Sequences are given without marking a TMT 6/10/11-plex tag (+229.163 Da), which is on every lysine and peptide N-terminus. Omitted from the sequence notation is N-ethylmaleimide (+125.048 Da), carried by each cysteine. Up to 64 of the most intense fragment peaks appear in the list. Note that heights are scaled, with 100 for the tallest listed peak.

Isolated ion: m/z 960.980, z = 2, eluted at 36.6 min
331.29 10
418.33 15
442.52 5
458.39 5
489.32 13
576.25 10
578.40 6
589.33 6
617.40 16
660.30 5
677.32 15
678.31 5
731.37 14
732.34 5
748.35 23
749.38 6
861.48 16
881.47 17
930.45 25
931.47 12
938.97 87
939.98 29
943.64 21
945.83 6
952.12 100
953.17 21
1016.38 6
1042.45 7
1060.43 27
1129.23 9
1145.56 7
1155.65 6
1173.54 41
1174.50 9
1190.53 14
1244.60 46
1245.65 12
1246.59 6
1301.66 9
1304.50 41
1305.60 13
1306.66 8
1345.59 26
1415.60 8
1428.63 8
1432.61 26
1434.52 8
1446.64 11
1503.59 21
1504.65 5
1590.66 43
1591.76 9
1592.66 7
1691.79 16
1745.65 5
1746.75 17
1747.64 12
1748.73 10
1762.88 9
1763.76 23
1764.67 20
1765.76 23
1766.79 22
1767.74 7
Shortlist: {"TSAQNCTLATTWNR": 0.99}
Elemental formula: C78[13C]4H130N23[15N]O27S; Calculated mass: 1919.9363 Da; Matched intensity: 61%; Backbone bonds with an ion: 11 of 13; From protein: Large ribosomal subunit protein mL37 (Mrpl37, Q921S7); Position in protein: 202-215; Taxon: Mus musculus; Precursor neutral mass: 1919.945 Da
Marked peaks:
331.29 10 b1
418.33 15 b2
442.52 5 unassigned
458.39 5 unassigned
489.32 13 b3
576.25 10 y4
578.40 6 unassigned
589.33 6 a4
617.40 16 b4
660.30 5 y5-NH3
677.32 15 y5
678.31 5 y5 iso1
731.37 14 b5
732.34 5 b5 iso1
748.35 23 y6
749.38 6 y6 iso1
861.48 16 y7
881.47 17 unassigned
930.45 25 unassigned
931.47 12 unassigned
938.97 87 unassigned
939.98 29 unassigned
943.64 21 unassigned
945.83 6 unassigned
952.12 100 precursor-H2O²⁺
953.17 21 unassigned
1016.38 6 unassigned
1042.45 7 b7-H2O
1060.43 27 b7
1129.23 9 unassigned
1145.56 7 a8
1155.65 6 b8-H2O
1173.54 41 b8
1174.50 9 b8 iso1
1190.53 14 y9
1244.60 46 b9
1245.65 12 b9 iso1
1246.59 6 unassigned
1301.66 9 unassigned
1304.50 41 y10
1305.60 13 y10 iso1
1306.66 8 unassigned
1345.59 26 b10
1415.60 8 y11-NH3
1428.63 8 b11-H2O
1432.61 26 y11
1434.52 8 unassigned
1446.64 11 b11
1503.59 21 y12
1504.65 5 y12 iso1
1590.66 43 y13
1591.76 9 y13 iso1
1592.66 7 unassigned
1691.79 16 unassigned
1745.65 5 unassigned
1746.75 17 b13
1747.64 12 b13 iso1
1748.73 10 unassigned
1762.88 9 unassigned
1763.76 23 unassigned
1764.67 20 unassigned
1765.76 23 unassigned
1766.79 22 unassigned
1767.74 7 unassigned

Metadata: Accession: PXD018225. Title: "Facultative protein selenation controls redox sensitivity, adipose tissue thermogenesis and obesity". The sample is from Mus musculus. Proteins were subjected to digestion with trypsin. Measured on LTQ Orbitrap Velos (CID). Fragments were measured at unit resolution, so match them within 0.5 m/z.